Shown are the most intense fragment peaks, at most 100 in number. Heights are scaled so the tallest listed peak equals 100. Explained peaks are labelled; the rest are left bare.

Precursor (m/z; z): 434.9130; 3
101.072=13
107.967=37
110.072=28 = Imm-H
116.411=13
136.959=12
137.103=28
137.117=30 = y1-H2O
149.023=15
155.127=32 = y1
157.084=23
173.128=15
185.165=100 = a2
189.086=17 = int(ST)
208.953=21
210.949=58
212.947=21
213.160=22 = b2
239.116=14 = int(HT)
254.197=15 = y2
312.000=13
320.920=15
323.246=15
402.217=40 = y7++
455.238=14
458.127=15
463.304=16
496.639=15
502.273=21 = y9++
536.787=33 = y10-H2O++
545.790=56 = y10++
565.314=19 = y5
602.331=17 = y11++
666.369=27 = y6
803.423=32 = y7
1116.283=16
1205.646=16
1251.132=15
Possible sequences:
#1 VLSTVHTHSSVK(+8.01), probability 99%
PTMs: a heavy SILAC label on K12 | Calculated monoisotopic mass: 1301.7183 Da | Error: -0.9 ppm | Cleavages seen: 8 of 11 | Species: Homo sapiens | Order taken from the database: T4-V5, H8-S10

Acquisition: Sample: Homo sapiens. Digest: trypsin. Instrument = Q Exactive; fragmentation = HCD.